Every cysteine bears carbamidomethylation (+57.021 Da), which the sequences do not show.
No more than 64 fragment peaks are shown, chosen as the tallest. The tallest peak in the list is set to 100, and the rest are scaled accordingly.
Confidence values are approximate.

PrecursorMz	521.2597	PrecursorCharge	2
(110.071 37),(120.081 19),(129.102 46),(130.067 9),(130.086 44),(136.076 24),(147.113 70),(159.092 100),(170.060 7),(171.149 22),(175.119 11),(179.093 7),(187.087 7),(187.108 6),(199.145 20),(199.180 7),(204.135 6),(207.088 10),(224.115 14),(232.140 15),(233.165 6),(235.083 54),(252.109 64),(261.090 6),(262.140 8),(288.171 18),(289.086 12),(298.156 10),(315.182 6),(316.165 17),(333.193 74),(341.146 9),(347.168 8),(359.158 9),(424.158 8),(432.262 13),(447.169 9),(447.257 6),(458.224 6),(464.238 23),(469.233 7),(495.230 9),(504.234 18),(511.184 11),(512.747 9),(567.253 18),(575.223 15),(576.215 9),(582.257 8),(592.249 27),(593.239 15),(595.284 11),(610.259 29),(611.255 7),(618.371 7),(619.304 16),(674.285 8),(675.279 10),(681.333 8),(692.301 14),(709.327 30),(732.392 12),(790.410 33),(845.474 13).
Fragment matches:
m/z 147.113: y1+ +K
m/z 432.262: y3+ +RE
m/z 790.410: y6+ +KDD
m/z 464.238: y7++ +H
m/z 252.109: b3+ +GGH
m/z 495.230: b5+ +KD
m/z 610.259: b6+ +D
m/z 129.102: y1-H2O+
m/z 130.086: y1-NH3+
m/z 592.249: b6-H2O+
m/z 593.239: b6-NH3+
m/z 224.115: a3+
m/z 512.747: p-NH3++
m/z 359.158: internal KDD
m/z 110.071: immonium H
Suggested sequence: GGHKDDREK, probability 0.40; or GHGKDDREK, probability 0.35; or anything else, probability 0.25
Neutral mass: 1040.505 Da

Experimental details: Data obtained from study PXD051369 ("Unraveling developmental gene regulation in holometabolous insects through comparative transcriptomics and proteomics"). Species sampled: Bombyx mori. Sample conditions: material: whole animal; time: egg, freshly laid (white); stage: egg. The peptides result from digestion with trypsin. Fragment spectra were generated by HCD and measured on Orbitrap Exploris 480.